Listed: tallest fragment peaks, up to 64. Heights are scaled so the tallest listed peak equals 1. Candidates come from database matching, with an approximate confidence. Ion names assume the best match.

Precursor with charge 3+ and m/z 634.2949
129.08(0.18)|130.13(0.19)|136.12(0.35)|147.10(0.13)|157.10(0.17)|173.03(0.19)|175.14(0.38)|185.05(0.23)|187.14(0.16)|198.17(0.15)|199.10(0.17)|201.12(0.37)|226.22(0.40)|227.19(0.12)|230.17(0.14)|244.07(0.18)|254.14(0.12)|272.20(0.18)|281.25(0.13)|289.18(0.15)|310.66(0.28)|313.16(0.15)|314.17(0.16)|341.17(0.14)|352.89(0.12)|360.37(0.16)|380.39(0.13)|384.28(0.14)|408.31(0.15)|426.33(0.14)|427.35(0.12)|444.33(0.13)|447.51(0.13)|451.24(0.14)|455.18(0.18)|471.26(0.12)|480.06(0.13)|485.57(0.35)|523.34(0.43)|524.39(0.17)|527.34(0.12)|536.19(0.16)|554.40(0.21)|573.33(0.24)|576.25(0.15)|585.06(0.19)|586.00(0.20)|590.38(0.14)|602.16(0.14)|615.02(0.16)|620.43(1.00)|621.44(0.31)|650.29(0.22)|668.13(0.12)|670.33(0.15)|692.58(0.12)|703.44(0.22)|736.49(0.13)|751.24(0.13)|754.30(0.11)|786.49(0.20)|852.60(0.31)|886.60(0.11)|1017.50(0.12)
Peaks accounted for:
y1	175.14
b2	201.12
y2-NH3	272.20
y2	289.18
b3-H2O	314.17
y3-H2O	408.31
y3	426.33
y4	523.34
y4 isotope	524.39
y5	620.43
y5 isotope	621.44
y6-H3PO4	703.44
b8	786.49
Peptide: LSMPQSAAVNTT[Phospho]PPHNR
ID confidence: 90%
Next best: LSMPQSAAVNT[Phospho]TPPHNR (prob. 10%)
PTMs: phosphorylation on T12
Monoisotopic mass: 1899.8662 Da
Mass error: -1.8 ppm
Explained intensity: 31%
Bond coverage: 7 of 16
Protein: Ral GTPase-activating protein subunit beta (Ralgapb, Q8BQZ4)
Residues: 368-384
Taxon: Mus musculus
Order taken from the database: L1-S2, M3-A8, V9-T12

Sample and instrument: The specimen is from Mus musculus. For these measurements the instrument was Orbitrap Fusion Lumos. The fragment scans are low resolution (about ±0.5 m/z).